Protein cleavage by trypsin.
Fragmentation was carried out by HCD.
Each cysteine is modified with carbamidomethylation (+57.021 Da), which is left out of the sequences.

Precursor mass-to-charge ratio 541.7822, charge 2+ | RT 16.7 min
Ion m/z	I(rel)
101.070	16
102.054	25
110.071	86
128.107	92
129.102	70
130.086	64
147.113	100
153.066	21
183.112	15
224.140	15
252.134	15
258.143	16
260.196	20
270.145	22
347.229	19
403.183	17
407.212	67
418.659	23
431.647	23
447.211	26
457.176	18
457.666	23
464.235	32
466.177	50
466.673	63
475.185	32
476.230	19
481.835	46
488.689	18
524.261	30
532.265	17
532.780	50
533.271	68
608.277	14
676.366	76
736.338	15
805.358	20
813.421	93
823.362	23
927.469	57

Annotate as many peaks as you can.
147.113 → y1 +K
260.196 → y2 +I
347.229 → y3 +S
676.366 → y6 +SNQ
813.421 → y7 +H
927.469 → y8 +N
464.235 → y8^2+
270.145 → b2 +[Acetyl]-IN
608.277 → b5 +HSN
736.338 → b6 +Q
823.362 → b7 +S
129.102 → y1-18
130.086 → y1-17
252.134 → b2-18
476.230 → b4-18
805.358 → b7-18
403.183 → b7-18^2+
128.107 → a1
532.780 → p-18^2+
533.271 → p-17^2+
101.070 → imm(Q)
110.071 → imm(H)

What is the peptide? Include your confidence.
- [Acetyl]-INHSNQSIK, probability 0.99

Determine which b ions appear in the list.
b2, b5, b6 and b7.

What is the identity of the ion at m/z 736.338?
Assignment for m/z 736.338: b6, i.e. the first 6 residues (INHSNQ), charge 1+.

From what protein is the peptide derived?
Armadillo repeat-containing protein 10 (ARMC10, Q8N2F6), residues 147 to 155.